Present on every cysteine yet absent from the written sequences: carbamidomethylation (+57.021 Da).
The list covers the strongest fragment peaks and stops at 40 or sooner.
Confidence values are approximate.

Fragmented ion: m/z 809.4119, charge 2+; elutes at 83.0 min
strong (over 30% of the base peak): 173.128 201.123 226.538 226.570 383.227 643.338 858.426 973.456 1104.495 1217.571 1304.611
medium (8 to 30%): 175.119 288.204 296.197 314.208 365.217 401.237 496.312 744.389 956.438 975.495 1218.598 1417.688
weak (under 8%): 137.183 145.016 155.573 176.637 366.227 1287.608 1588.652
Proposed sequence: SILSLMDNTPEEIR
P(correct): 99%
PTMs: none; Chemical formula: C68H116N18O25S; Error: +0.8 ppm; Backbone bonds with an ion: 10 of 13; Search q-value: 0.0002; Protein: Ornithine carbamoyltransferase (SAMN02745226_01553, A0A1M7T590); Position in protein: 9-22; Precursor neutral mass: 1616.809 Da; Residues whose order the peaks leave open: S1-I2, P10-E12
Fragment annotation:
173.128 a2
175.119 y1
201.123 b2
288.204 y2
296.197 b3-H2O
314.208 b3
383.227 b4-H2O
401.237 b4
496.312 b5-H2O
643.338 y5
744.389 y6
858.426 y7
956.438 y8-NH3
973.456 y8
975.495 b9
1104.495 y9
1217.571 y10
1287.608 y11-NH3
1304.611 y11
1417.688 y12

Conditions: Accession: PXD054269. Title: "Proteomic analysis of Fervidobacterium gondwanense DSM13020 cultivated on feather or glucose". The origin of the sample is Fervidobacterium gondwanense DSM 13020. Sample details: strain: DSM 13020; genome: CP126501. Proteolysis: trypsin. Mass spectrometer: Orbitrap Exploris 480.